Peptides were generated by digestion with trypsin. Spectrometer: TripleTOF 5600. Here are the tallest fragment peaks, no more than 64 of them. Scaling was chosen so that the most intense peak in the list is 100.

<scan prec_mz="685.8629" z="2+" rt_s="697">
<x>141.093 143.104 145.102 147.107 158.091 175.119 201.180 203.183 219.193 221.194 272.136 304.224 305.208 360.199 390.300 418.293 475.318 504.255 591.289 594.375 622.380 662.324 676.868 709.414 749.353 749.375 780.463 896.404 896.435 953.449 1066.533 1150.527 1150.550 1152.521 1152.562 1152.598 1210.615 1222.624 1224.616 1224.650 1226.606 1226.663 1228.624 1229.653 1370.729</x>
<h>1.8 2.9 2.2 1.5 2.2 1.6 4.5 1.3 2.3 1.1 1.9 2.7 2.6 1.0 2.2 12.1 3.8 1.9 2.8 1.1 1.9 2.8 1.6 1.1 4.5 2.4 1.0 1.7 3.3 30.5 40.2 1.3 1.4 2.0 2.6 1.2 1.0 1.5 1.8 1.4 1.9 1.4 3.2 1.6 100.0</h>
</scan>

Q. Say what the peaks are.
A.
175.119	y1 +R
360.199	y4 +AGG
504.255	y6 +GS
591.289	y7 +S
662.324	y8 +A
749.353	y9 +S
896.435	y10 +F
953.449	y11 +G
418.293	b1 +[iTRAQ8plex]-L
475.318	b2 +G
622.380	b3 +F
709.414	b4 +S
780.463	b5 +A
158.091	y1-17
272.136	y3-17
390.300	a1
676.868	precursor-18^2+
1370.729	precursor

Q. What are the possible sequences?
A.
1. [iTRAQ8plex]-LGFSASGSAGGR (0.99)

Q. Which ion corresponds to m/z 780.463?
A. The peak at m/z 780.463 comes from b5, that is, the first 5 residues (LGFSA), charge 1+.